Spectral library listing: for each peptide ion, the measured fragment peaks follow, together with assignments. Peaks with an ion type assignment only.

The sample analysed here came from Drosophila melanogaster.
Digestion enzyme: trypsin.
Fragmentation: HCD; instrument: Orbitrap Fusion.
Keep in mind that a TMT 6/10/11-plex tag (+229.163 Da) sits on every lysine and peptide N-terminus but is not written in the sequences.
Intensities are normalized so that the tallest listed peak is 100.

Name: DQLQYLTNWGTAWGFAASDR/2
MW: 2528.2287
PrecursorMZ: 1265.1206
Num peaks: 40
158.092 4 y1-17
159.091 15 imm W
175.119 61 y1
230.170 31 cleaved tag
273.118 3 y2-17
276.134 5 internal-GFA
345.196 86 b1
360.151 4 y3-17
377.177 4 y3
431.187 4 y4-17
445.260 26 a2
448.214 6 y4
473.255 93 b2
519.251 5 y5
558.344 51 a3
586.339 68 b3
666.319 6 y6
686.403 28 a4
714.397 100 b4
723.340 13 y7
849.465 20 a5
850.469 20 a5 M+1
877.460 60 b5
892.394 5 y8-17
909.419 21 y8
980.457 14 y9
990.542 18 b6
1073.585 4 b7-18
1081.500 6 y10
1091.590 21 b7
1138.525 24 y11
1177.638 3 a8
1205.635 12 b8
1324.602 13 y12
1325.605 13 y12 M+1
1438.643 14 y13
1539.698 6 y14
1652.773 13 y15
1653.778 23 y15 M+1
1815.848 6 y16
P(correct): 0.99

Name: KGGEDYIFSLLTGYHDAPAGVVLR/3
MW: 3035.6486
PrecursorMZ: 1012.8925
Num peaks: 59
120.081 8 imm F
136.075 7 imm Y
175.119 17 y1
226.118 2 internal-PAG
230.170 29 cleaved tag
253.093 12 internal-HD
271.175 2 y2-17
288.203 4 y2
324.129 5 internal-HDA
325.186 7 internal-PAGV
330.181 2 internal-IFS-18
348.191 2 internal-IFS
387.271 6 y3
415.760 5 b4^2
416.155 2 internal-YHD
424.254 5 internal-PAGVV
473.177 8 internal-GYHD
473.273 100 b5^2
517.789 14 y10^2
543.360 6 y5
554.804 78 b6^2
587.427 11 b1
611.346 68 b7^2
614.397 5 y6
644.449 2 b2
678.355 5 y13^2
684.880 39 b8^2
694.424 4 y7-17
711.450 47 y7
719.391 65 b9-18^2
728.397 46 b9^2
765.461 5 y8-17
775.933 24 b10-18^2
782.487 97 y8
784.939 15 b10^2
830.513 5 b4
841.480 5 b11^2
882.999 4 b12-18^2
897.514 37 y9
945.539 35 b5
1034.571 27 y10
1080.608 5 a6
1108.601 17 b6
1193.686 5 a7
1194.693 5 a7 M+1
1197.634 7 y11
1198.639 8 y11 M+1
1221.686 14 b7
1254.655 28 y12
1355.703 32 y13
1368.755 7 b8
1437.771 5 b9-18
1455.784 5 b9
1468.785 13 y14
1540.873 2 a10
1568.867 5 b10
1581.869 2 y15
1668.900 6 y16
1669.905 8 y16 M+1
P(correct): 0.99

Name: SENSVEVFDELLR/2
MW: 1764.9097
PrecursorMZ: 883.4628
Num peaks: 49
120.081 17 imm F
158.092 11 y1-17
175.119 68 y1
229.118 6 internal-VE
230.170 100 cleaved tag
245.076 9 internal-DE
263.102 9 internal-FD
271.176 17 y2-17
288.203 7 y2
289.207 14 a1
317.202 24 b1
358.160 6 internal-DEL
362.171 5 internal-VFD
384.259 5 y3-17
392.144 9 internal-FDE
401.286 25 y3
418.249 17 a2
446.244 28 b2
512.318 7 y4-18
530.329 91 y4
532.292 7 a3
560.287 24 b3
619.323 15 a4
628.328 5 y5-17
629.307 5 b4-18
645.356 6 y5
647.319 37 b4
718.392 12 a5
728.375 5 b5-18
746.387 28 b5
792.422 8 y6
847.437 8 a6
874.455 4 parent-18^2
874.953 12 parent-17^2
875.428 69 b6
891.494 16 y7
974.498 33 b7
1020.534 12 y8
1119.603 7 y9
1120.607 8 y9 M+1
1206.636 7 y10
1207.637 11 y10 M+1
1236.594 23 b9
1320.680 9 y11
1321.682 14 y11 M+1
1365.635 14 b10
1366.638 14 b10 M+1
1449.721 6 y12
1450.723 9 y12 M+1
P(correct): 0.99

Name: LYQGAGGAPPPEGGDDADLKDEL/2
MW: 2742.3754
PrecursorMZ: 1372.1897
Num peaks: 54
195.113 5 internal-PP
230.170 86 cleaved tag
292.129 3 internal-YQ
315.259 29 a1
324.155 3 internal-PPE
343.253 59 b1
421.208 6 internal-PPPE
456.172 2 internal-PEGGD
471.348 1 internal-LK
473.292 3 internal-KD
478.321 9 a2
506.317 40 b2
553.225 6 internal-PPEGGD
571.197 5 internal-PEGGDD
586.376 8 internal-DLK
606.380 13 a3
634.375 36 b3
657.412 3 internal-ADLK
691.396 35 b4
715.418 5 y4-18
733.428 24 y4
762.433 23 b5
791.460 1 a6
819.455 26 b6
846.512 42 y5
848.482 10 a7
850.415 9 y14^2
850.915 17 y14^2 M+1
859.453 1 b7-17
876.477 100 b7
898.940 2 y15^2
919.519 53 a8
929.502 3 b8-18
947.513 82 b8
961.539 10 y6
1032.575 26 y7
1044.565 6 b9
1147.601 15 y8
1262.629 1 y9
1319.651 3 y10
1320.652 4 y10 M+1
1376.671 12 y11
1377.670 12 y11 M+1
1505.712 4 y12
1584.754 2 y13-18
1602.767 14 y13
1681.803 2 y14-18
1682.813 3 y14-18 M+1
1699.818 9 y14
1700.823 16 y14 M+1
1779.855 2 y15-17
1780.874 3 y15-17 M+1
1796.872 13 y15
1797.873 18 y15 M+1
P(correct): 0.99

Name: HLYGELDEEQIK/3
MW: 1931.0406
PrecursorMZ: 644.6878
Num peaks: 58
136.076 10 imm Y
187.071 7 internal-GE
201.123 2 internal-LD-28
217.082 7 internal-DE-28
221.092 2 internal-YG
225.123 2 internal-EL-18
229.118 5 internal-LD
230.170 33 cleaved tag
240.098 5 internal-EQ-18
240.660 2 b2^2
241.082 6 internal-EE-18
243.134 2 internal-EL
245.077 9 internal-DE
258.108 3 internal-EQ
259.092 3 internal-EE
300.155 3 internal-GEL
322.192 3 b3^2
339.234 7 a1
340.150 2 internal-ELD-18
350.135 3 internal-YGE
350.703 12 b4^2
356.109 2 internal-DEE-18
358.161 3 internal-ELD
359.249 2 y1-17
367.229 48 b1
374.120 4 internal-DEE
376.276 100 y1
415.183 2 internal-GELD
415.224 22 b5^2
452.318 6 a2
471.766 3 b6^2
472.267 3 b6^2 M+1
480.313 46 b2
489.360 55 y2
520.274 2 b7-18^2
529.280 15 b7^2
529.781 17 b7^2 M+1
593.801 2 b8^2
594.303 3 b8^2 M+1
599.410 3 y3-18
600.392 18 y3-17
615.382 4 a3
617.419 26 y3
700.399 17 b4
728.451 5 y4-18
746.462 13 y4
801.447 12 a5
829.442 43 b5
857.494 3 y5-18
875.505 4 y5
914.531 3 a6
942.526 6 b6
990.532 4 y6
1057.553 13 b7
1058.556 14 b7 M+1
1186.596 3 b8
1187.599 5 b8 M+1
1315.639 2 b9
P(correct): 0.99

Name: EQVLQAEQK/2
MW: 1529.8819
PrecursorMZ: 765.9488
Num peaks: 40
200.139 1 internal-QV-28
228.134 2 internal-QV
230.170 100 cleaved tag
242.150 3 internal-LQ
329.145 3 internal-QAE
331.217 19 a1
341.218 2 internal-QVL
359.212 49 b1
376.275 42 y1
459.276 15 a2
486.323 3 y2-18
487.271 78 b2
487.307 7 y2-17
504.334 35 y2
558.344 31 a3
586.339 63 b3
615.366 4 y3-18
633.376 25 y3
671.428 7 a4
687.385 4 y4-17
699.423 48 b4
704.414 41 y4
756.946 4 parent-18^2
757.437 19 parent-17^2
799.487 9 a5
814.462 7 y5-18
815.444 10 y5-17
827.482 44 b5
832.472 29 y5
870.524 2 a6
898.519 22 b6
945.556 38 y6
999.566 3 a7
1010.536 2 b7-17
1027.561 21 b7
1044.630 12 y7
1127.630 2 a8
1154.672 2 y8-18
1155.611 5 b8
1172.684 12 y8
P(correct): 0.99